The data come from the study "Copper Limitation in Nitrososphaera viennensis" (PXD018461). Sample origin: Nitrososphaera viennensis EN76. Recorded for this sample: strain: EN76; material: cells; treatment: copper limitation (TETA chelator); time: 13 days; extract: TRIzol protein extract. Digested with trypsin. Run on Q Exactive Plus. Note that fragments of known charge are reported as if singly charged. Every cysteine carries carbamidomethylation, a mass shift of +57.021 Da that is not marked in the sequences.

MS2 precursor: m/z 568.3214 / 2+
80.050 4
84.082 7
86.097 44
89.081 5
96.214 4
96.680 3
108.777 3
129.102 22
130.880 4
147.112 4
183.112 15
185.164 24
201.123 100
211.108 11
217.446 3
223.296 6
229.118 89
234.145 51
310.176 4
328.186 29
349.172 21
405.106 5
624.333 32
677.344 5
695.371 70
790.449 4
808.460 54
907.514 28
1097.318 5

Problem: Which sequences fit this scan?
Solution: EVVIAFKDSK
Reliability: secure

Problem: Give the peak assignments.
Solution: {"147.112": "y1", "234.145": "y2", "349.172": "y3", "624.333": "y5", "695.371": "y6", "808.460": "y7", "907.514": "y8", "229.118": "b2", "328.186": "b3", "129.102": "y1-H2O", "790.449": "y7-H2O", "211.108": "b2-H2O", "310.176": "b3-H2O", "201.123": "a2", "84.082": "imm K-NH3", "86.097": "imm L/I"}

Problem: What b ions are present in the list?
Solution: b2 and b3.

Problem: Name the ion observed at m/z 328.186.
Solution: You are looking at b3 at m/z 328.186, which corresponds to the first 3 residues (EVV), charge 1+.

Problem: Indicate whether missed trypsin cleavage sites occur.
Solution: Missed sites: 1, after K7.